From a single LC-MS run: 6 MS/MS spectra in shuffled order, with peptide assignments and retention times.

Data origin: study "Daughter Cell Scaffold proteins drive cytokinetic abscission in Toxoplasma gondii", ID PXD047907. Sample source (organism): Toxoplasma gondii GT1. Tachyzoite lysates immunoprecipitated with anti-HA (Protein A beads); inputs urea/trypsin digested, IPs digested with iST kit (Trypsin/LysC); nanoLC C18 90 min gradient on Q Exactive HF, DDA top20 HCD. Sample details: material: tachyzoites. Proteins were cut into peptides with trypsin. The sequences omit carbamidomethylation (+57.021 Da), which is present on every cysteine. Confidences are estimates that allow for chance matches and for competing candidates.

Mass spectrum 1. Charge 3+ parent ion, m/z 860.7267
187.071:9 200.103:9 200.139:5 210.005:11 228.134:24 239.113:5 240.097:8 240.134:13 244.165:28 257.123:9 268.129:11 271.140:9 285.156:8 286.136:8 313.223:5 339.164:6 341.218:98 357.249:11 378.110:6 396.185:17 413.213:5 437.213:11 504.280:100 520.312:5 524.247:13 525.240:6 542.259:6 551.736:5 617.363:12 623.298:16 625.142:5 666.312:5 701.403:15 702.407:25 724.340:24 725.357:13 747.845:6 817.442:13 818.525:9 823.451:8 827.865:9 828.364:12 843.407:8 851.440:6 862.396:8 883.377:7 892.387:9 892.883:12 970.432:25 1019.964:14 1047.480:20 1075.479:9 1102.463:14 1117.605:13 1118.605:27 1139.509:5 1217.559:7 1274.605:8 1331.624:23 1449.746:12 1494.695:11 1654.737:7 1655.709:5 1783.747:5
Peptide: EGVQQVGVECYGGGLWHTWFDR
Certainty: very strong, 99%
Peak labels:
b2: 187.071
int(GGL): 228.134
b3-H2O: 268.129
int(GVQ): 285.156
b3: 286.136
b4-H2O: 396.185
int(GVQQ): 413.213
y3: 437.213
y7++: 524.247
b5-NH3: 525.240
b5: 542.259
y4: 623.298
y11++: 666.312
y5: 724.340
y12++: 747.845
y13++: 827.865
y13++ isotope: 828.364
y14-H2O++: 883.377
y14++: 892.387
y14++ isotope: 892.883
y16++: 970.432
y17++: 1019.964
y7: 1047.480
y18-NH3++: 1075.479
y19-NH3++: 1139.509
y21-NH3++: 1217.559
y10: 1274.605
y11: 1331.624
y12: 1494.695
y13: 1654.737
y14: 1783.747
Elution time: 49.1 minutes

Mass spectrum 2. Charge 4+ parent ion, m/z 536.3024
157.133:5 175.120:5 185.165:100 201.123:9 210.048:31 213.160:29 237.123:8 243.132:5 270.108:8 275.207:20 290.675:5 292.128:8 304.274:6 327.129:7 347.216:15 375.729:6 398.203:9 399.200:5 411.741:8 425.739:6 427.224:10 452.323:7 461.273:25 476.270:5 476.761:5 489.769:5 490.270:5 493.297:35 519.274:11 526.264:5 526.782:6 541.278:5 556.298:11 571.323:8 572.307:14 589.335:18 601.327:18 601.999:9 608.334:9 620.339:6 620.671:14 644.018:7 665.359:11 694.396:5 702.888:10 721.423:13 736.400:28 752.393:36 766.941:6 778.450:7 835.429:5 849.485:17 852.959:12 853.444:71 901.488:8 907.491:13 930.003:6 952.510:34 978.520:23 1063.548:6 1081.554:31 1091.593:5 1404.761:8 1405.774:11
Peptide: VIAGPGDKPLIEVTYQGEKK
Certainty: very strong, 99%
Peak labels:
a2: 185.165
int(VT): 201.123
b2: 213.160
int(IE): 243.132
int(PGD): 270.108
y2: 275.207
int(YQ): 292.128
int(GPGD): 327.129
int(PGDK): 398.203
y7++: 427.224
int(KPLI): 452.323
y4: 461.273
y8++: 476.761
y9++: 541.278
y5-H2O: 571.323
y5-NH3: 572.307
y5: 589.335
y16+++: 601.327
y17+++: 620.339
y18+++: 644.018
y12++: 702.888
y6: 752.393
y13++: 766.941
y7-H2O: 835.429
y15++: 852.959
y7: 853.444
y16++: 901.488
y17++: 930.003
y8: 952.510
y9-H2O: 1063.548
y9: 1081.554
y12: 1404.761
y12 isotope: 1405.774
Elution time: 30.1 minutes

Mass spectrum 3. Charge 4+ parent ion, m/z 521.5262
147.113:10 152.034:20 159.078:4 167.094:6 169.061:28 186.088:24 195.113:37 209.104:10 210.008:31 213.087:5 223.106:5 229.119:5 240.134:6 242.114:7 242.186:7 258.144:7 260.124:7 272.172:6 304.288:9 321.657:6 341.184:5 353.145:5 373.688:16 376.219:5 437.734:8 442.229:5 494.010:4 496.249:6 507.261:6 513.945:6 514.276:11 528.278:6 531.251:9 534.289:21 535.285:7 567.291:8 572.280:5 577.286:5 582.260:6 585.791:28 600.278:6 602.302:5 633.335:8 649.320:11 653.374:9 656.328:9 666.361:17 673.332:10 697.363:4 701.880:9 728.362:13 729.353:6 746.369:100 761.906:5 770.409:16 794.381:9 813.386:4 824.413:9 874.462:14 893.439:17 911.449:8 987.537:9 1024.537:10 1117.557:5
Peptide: GQSATVHATGSVLKPDGTTQK
Certainty: very strong, 99%
Peak labels:
y1: 147.113
int(SA): 159.078
b2-NH3: 169.061
b2: 186.088
int(HA): 209.104
int(PD): 213.087
int(SAT-H2O): 242.114
int(LK): 242.186
y2-NH3: 258.144
int(SAT): 260.124
int(KPD): 341.184
y7++: 373.688
y3: 376.219
y8++: 437.734
y15+++: 513.945
y15+++ isotope: 514.276
y5: 534.289
y19+++: 633.335
y6: 649.320
y13++: 666.361
y14++: 701.880
y7-H2O: 728.362
y7: 746.369
y15++: 770.409
y8: 874.462
y9: 987.537
Elution time: 18.8 minutes

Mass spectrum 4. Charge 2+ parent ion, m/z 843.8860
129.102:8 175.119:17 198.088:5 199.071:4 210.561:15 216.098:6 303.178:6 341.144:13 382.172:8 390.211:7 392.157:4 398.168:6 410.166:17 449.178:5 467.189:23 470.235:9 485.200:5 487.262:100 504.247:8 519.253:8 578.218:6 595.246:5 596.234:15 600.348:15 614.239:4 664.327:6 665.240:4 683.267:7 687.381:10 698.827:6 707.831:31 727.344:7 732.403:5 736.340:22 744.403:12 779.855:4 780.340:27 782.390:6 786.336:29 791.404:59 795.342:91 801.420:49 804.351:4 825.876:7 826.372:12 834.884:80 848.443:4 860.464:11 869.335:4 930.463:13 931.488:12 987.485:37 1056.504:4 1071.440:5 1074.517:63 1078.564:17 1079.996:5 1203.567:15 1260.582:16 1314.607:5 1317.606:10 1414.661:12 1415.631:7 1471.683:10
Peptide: QSGPGGESGEGGSLPSQR
Certainty: very strong, 99%
Peak labels:
y1: 175.119
b2-H2O: 198.088
b2-NH3: 199.071
b2: 216.098
y2: 303.178
int(PGGE): 341.144
y3: 390.211
b5-NH3: 410.166
b6-NH3: 467.189
y4-NH3: 470.235
int(PGGESG): 485.200
y4: 487.262
b7-H2O: 595.246
b7-NH3: 596.234
y5: 600.348
b8-NH3: 683.267
y6: 687.381
y15-H2O++: 698.827
y15++: 707.831
y16-H2O++: 727.344
y16++: 736.340
y7: 744.403
y17++: 779.855
y8: 801.420
prec-H2O++: 834.884
b10-NH3: 869.335
y9: 930.463
y10: 987.485
y11-H2O: 1056.504
y11: 1074.517
y12: 1203.567
y13: 1260.582
y14: 1317.606
y15: 1414.661
y16: 1471.683
Elution time: 20.6 minutes

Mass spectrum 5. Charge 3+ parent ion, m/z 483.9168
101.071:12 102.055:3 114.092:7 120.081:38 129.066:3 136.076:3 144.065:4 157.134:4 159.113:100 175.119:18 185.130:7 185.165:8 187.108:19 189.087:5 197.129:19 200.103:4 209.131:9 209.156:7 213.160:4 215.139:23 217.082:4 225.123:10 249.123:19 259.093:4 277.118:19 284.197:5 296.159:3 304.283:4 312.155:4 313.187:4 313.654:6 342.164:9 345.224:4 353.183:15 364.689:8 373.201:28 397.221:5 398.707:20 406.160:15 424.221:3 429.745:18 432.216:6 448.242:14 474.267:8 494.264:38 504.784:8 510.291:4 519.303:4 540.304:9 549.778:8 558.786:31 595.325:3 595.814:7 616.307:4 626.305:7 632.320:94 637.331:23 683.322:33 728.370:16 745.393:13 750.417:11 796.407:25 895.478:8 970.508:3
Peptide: SVFEELPESTRR
Certainty: very strong, 99%
Peak labels:
E immonium: 102.055
F immonium: 120.081
a2: 159.113
y1: 175.119
b2: 187.108
int(ST): 189.087
int(ES): 217.082
int(FE-CO): 249.123
int(EE): 259.093
int(FE): 277.118
y6-NH3++: 364.689
y6++: 373.201
int(FEE): 406.160
y7++: 429.745
y8++: 494.264
y4: 519.303
y9-H2O++: 549.778
y9++: 558.786
y10++: 632.320
y6-NH3: 728.370
y6: 745.393
Elution time: 29.0 minutes

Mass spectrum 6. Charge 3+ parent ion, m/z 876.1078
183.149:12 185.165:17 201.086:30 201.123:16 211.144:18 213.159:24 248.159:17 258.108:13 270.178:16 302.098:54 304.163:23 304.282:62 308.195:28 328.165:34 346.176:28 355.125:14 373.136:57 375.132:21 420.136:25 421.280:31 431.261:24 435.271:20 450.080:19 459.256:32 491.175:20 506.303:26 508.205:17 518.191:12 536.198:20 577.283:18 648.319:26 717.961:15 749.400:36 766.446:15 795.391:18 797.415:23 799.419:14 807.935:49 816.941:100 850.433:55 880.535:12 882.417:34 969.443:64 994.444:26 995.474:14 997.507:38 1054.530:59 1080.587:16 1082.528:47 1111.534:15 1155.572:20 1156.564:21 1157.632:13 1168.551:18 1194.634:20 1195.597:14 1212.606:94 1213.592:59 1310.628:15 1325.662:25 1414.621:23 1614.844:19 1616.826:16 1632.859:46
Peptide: DGEAYPTFLPPLIGTGFTNEAFLR
Certainty: very strong, 99%
Peak labels:
int(LP-CO): 183.149
int(EA): 201.086
int(LP): 211.144
int(GEA): 258.108
b3: 302.098
int(LPP): 308.195
int(PTF-H2O): 328.165
int(PTF): 346.176
b4-H2O: 355.125
b4: 373.136
int(LPPL): 421.280
y3: 435.271
int(PTFL): 459.256
y4: 506.303
a5: 508.205
b5-H2O: 518.191
b5: 536.198
y6: 749.400
y15-H2O++: 807.935
y15++: 816.941
y7: 850.433
b9: 994.444
y8: 997.507
y9: 1054.530
y10: 1155.572
y11-NH3: 1195.597
y11: 1212.606
y12: 1325.662
y15-H2O: 1614.844
y15: 1632.859
Elution time: 63.5 minutes